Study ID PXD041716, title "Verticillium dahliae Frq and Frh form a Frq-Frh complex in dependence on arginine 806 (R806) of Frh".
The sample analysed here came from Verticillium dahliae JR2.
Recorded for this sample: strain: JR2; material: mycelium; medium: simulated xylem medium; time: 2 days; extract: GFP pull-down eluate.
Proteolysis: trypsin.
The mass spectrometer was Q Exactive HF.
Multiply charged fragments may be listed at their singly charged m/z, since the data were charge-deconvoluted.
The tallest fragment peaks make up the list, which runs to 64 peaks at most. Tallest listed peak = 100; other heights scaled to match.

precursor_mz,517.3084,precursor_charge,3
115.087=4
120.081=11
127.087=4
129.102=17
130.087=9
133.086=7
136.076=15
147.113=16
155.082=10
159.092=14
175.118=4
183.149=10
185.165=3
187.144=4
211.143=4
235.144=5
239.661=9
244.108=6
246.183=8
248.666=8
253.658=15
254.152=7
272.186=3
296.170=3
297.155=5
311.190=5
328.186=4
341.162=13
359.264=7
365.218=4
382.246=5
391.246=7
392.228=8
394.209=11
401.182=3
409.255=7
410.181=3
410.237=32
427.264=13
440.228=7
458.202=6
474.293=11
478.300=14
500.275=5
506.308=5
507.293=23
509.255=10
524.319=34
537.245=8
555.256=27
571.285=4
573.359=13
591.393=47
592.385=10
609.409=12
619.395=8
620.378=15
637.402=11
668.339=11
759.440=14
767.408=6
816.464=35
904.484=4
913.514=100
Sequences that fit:
1. QGKLPIPGWVDIVK, 0.99
Modifications: none
Monoisotopic mass: 1548.9028 Da
Precursor error: +0.4 ppm
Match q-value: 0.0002
Source protein: 40S ribosomal protein S19 (BJF96_g7062, A0A2J8BY13)
Position in protein: 26-39
Species: Verticillium dahliae
Measured neutral mass: 1548.903 Da
Marked peaks:
913.514	y8
816.464	y7
524.319	b5
410.237	b4-NH3
555.256	internal PGWVD
507.293	b5-NH3
129.102	y1-H2O
147.113	y1
253.658	b5-H2O++
620.378	b6-NH3
159.092	immonium W
759.440	y6
573.359	y5
427.264	b4
341.162	internal PGW
609.409	a6
637.402	b6
474.293	y4
668.339	internal PGWVDI
183.149	internal LP-CO
155.082	internal PG
130.087	y1-NH3
619.395	b6-H2O
246.183	y2
440.228	internal PGWV
254.152	b5-NH3++
409.255	b4-H2O
359.264	y3
458.202	internal GWVD
244.108	internal GW
297.155	b3-NH3
506.308	b5-H2O
328.186	internal VDI
211.143	internal LP
127.087	internal PG-CO
365.218	internal PIPG
401.182	internal WVD
296.170	b3-H2O